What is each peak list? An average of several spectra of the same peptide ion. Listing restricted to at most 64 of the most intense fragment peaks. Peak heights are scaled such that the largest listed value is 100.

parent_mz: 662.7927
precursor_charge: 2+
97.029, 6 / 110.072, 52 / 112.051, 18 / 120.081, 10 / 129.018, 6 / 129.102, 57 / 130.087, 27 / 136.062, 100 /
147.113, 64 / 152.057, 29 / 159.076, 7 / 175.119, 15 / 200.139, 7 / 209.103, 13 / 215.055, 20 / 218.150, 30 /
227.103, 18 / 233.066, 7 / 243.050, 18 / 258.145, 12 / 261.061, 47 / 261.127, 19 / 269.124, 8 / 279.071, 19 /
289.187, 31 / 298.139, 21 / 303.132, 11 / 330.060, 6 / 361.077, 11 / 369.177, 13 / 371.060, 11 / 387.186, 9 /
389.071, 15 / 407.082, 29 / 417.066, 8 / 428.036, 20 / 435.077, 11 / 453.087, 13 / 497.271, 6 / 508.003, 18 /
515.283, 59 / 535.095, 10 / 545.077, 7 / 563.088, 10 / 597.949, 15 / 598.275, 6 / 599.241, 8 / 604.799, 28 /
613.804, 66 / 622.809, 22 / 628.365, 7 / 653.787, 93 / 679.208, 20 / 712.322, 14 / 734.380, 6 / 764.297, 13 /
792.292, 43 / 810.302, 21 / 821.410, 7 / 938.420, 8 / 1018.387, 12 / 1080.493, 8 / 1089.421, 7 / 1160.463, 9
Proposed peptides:
- ERS(ph)DEIPEAAK	99%
Modifications: phosphorylation on S3
Molecular formula: C51H86N15O24P
Matched intensity: 50%
Source protein: Met repressor (metJ, P0A8U6)
Order not fixed by the main ion series: R2-E5, P7-E8
Labelled peaks: 147.113: y1 +K, 218.150: y2 +A, 289.187: y3 +A, 515.283: y5 +PE, 258.145: y5²⁺, 628.365: y6 +I, 598.275: y10²⁺, 810.302: b6, 129.102: y1-H2O, 130.087: y1-NH3, 200.139: y2-H2O, 497.271: y5-H2O, 269.124: b2-NH3, 599.241: b5-H3PO4, 679.208: b5-H2O, 712.322: b6-H3PO4, 792.292: b6-H2O, 938.420: b8-H3PO4, 1018.387: b8-H2O, 1089.421: b9-H2O, 1080.493: b10-H3PO4, 1160.463: b10-H2O, 613.804: parent-H3PO4²⁺, 653.787: parent-H2O²⁺, 227.103: internal PE, 298.139: internal PEA, 369.177: internal PEAA

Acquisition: The sample analysed here came from Escherichia coli. Fragment ions were generated by HCD.